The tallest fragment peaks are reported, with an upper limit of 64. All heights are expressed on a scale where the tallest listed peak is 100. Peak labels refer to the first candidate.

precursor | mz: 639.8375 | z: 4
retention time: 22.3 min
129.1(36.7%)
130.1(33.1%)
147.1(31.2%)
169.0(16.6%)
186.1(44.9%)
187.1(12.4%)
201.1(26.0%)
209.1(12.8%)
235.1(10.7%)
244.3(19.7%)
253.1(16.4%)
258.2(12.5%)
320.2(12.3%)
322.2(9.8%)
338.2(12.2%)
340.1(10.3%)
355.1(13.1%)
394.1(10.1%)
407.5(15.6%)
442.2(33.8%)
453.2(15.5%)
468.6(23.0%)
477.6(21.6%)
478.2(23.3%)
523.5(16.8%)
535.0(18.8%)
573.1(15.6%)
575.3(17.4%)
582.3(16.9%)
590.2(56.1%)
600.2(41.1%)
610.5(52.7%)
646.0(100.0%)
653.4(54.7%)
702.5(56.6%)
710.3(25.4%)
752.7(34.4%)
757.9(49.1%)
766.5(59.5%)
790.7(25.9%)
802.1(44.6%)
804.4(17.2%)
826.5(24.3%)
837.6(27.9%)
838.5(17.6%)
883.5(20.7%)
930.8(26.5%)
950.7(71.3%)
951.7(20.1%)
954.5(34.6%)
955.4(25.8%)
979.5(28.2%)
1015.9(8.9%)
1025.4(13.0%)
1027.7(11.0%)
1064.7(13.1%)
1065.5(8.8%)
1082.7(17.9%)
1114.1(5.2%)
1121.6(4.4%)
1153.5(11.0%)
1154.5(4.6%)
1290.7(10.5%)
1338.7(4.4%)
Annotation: y11^2 = 646.0, y13^2 = 766.5, y12^2 = 702.5, y18^3 = 653.4, y10^2 = 610.5, y14^2 or b15^2 = 802.1, b5 = 600.2, y1-18 = 129.1, y8 or b9 = 954.5, b8^2 = 442.2, y1 = 147.1, y18^2 = 979.5, y15^2 = 837.6, y17^2 = 930.8, b2 = 201.1, y7 = 826.5, b9^2 or y8^2 = 477.6, b8 = 883.5, y14^3 or b15^3 = 535.0, y9 or b20-18^2 = 1082.7, b5-18 = 582.3, b4 = 453.2, y9-18 = 1064.7, b10 = 1025.4, b3-18 = 320.2, b3 = 338.2, b11 = 1153.5, y11 = 1290.7, b11 M+1 = 1154.5
Peptide candidates:
- LSHDFPGEAAQIAHQKPRPTVEK: very strong, 99%
Mods: none
Elemental formula: C113H178N34O34
Precursor mass error: -1.4 ppm
Intensity explained: 55%
Bonds covered: 12 of 22

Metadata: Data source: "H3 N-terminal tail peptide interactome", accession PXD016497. The biological material was derived from Xenopus laevis. The sample: material: egg extract; extract: biotinylated H3.3 N-terminal tail peptide pull-down, streptavidin beads. The proteins had been digested by trypsin. Spectra were acquired by HCD fragmentation; the instrument was Orbitrap Fusion. Expect fragment mass errors of up to 0.5 m/z.